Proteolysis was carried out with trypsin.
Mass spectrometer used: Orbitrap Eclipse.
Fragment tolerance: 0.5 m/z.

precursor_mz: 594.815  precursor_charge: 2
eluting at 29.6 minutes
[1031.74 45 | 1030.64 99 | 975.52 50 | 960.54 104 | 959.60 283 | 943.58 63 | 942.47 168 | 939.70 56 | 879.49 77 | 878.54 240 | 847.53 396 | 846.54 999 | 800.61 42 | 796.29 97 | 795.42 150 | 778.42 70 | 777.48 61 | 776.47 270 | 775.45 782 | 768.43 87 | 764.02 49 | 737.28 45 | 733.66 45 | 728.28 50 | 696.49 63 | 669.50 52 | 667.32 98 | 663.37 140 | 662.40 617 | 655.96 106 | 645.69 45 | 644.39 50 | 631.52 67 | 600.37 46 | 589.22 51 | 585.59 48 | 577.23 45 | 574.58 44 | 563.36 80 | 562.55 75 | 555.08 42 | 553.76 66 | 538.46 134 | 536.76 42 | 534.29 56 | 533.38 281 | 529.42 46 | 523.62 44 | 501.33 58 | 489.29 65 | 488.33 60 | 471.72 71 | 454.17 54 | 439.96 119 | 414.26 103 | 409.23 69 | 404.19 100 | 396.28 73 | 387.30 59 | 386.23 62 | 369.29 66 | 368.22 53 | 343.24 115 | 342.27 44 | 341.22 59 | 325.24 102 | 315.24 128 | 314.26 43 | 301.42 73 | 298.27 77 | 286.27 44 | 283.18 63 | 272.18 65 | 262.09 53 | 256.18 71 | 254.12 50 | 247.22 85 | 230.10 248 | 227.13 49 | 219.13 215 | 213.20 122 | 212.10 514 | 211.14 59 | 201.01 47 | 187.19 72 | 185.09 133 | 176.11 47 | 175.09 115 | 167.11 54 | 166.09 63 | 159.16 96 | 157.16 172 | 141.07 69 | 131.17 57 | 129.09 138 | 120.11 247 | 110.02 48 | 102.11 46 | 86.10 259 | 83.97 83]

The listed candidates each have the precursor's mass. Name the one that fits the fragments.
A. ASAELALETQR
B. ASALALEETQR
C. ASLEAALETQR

B (ASALALEETQR).

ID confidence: secure, 99%
Annotation:
y7: 846.54
y6: 775.45
y5: 662.40
b3-H2O: 212.10
y7 M+1: 847.53
y8: 959.60
y4: 533.38
y6 M+1: 776.47
L/I immonium: 86.10
b3: 230.10
y1-H2O: 157.16
y5 M+1: 663.37
a4: 315.24
b4: 343.24
y1: 175.09
y8 M+1: 960.54
b5: 414.26
b4-H2O: 325.24
y3: 404.19
y9: 1030.64
b2: 159.16
b5-H2O: 396.28
b2-H2O: 141.07
a2: 131.17
y4 M+1: 534.29
y5-H2O: 644.39
y9 M+1: 1031.74
y2-NH3: 286.27